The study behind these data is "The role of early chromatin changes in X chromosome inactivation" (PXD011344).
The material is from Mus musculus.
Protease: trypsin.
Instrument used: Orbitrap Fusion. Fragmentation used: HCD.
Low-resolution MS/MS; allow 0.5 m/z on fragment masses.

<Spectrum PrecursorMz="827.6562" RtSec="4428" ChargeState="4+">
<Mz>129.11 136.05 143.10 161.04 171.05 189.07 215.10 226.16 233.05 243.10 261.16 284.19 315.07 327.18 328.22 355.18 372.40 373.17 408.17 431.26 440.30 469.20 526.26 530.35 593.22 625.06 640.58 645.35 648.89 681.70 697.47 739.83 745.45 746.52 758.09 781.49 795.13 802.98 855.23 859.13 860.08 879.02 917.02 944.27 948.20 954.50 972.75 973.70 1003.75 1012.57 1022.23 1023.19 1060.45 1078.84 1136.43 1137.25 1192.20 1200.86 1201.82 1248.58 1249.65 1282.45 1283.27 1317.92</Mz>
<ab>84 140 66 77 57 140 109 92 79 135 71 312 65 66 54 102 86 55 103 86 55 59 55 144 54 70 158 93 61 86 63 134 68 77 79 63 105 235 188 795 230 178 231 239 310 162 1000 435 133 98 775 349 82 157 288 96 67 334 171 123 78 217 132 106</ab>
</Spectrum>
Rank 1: STLEENAYEDIVGGLPKENPYEDVDLKNR [firm, 99%]
Modifications: none | Chemical formula: C143H223N37O53 | Theoretical neutral mass: 3306.5892 Da | Error: +2.0 ppm | Measured neutral mass: 3306.596 Da
Assignments: Y immonium (136.05); a2 (161.04); b2-H2O (171.05); b2 (189.07); b3-H2O (284.19); b4 (431.26); y4 (530.35); y10++ (625.06); y5 (645.35); y17+++ (648.89); y18+++ or y11++ (681.70); b14++ (739.83); b7 (745.45); y12++ (746.52); y22+++ (855.23); y14++ (859.13); y23+++ (879.02); y24+++ (917.02); y16++ (944.27); y17++ (972.75); y18++ (1022.23); y19++ or b20++ (1078.84); y20++ (1136.43); y21++ (1200.86); y10 (1248.58); y10 M+1 (1249.65); y22++ or b23++ (1282.45); y23++ (1317.92)